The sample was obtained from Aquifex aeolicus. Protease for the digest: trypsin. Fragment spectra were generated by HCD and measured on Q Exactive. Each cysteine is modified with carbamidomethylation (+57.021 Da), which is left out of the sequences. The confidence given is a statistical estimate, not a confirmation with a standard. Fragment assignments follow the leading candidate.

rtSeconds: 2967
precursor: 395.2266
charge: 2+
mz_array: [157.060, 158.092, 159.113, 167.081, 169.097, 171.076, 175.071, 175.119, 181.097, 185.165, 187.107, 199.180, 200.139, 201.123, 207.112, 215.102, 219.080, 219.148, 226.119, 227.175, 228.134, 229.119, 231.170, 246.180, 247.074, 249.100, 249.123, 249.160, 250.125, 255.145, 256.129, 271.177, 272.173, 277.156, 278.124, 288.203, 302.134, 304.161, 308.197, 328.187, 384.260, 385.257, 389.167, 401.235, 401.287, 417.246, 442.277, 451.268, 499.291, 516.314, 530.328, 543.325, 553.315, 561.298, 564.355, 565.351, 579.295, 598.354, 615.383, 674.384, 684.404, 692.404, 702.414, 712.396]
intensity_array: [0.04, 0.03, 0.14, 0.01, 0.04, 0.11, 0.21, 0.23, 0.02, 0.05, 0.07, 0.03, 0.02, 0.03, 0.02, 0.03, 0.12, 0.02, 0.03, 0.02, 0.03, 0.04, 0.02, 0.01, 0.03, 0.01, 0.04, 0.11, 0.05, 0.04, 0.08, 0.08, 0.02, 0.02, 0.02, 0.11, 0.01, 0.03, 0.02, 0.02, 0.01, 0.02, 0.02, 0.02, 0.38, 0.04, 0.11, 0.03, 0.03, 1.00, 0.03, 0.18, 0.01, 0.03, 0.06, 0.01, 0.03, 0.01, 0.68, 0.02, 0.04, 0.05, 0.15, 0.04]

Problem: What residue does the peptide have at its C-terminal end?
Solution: R = arginine.

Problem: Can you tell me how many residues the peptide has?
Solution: Residues: 7.

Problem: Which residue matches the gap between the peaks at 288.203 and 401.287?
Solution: Here the gap is 113.084, a match for leucine or isoleucine (L/I) with its residue mass of 113.084.

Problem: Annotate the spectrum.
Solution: 175.119 -> y1 +R | 288.203 -> y2 +L | 401.287 -> y3 +I | 516.314 -> y4 +D | 615.383 -> y5 +V | 308.197 -> y5 2+ | 702.414 -> y6 +S | 175.071 -> b2 +SS | 389.167 -> b4 +VD | 158.092 -> y1-NH3 | 271.177 -> y2-NH3 | 384.260 -> y3-NH3 | 499.291 -> y4-NH3 | 598.354 -> y5-NH3 | 684.404 -> y6-H2O | 157.060 -> b2-H2O | 256.129 -> b3-H2O | 159.113 -> int(SV-CO) | 169.097 -> int(SV-H2O) | 187.107 -> int(SV) | 199.180 -> int(IL-CO) | 201.123 -> int(DI-CO) | 215.102 -> int(VD) | 227.175 -> int(IL) | 229.119 -> int(DI) | 302.134 -> int(SVD) | 328.187 -> int(VDI)

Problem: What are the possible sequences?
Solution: SSVDILR [high]

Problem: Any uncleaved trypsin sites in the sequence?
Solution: No missed sites.

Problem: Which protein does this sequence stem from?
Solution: Hydrogenase small subunit (mbhS2, O67095), residues 136 to 142.

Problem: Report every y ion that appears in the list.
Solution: y1, y2, y3, y4, y5 and y6.

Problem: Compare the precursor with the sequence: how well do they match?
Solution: Compared with the calculated m/z (395.2269), the error amounts to -0.7 ppm.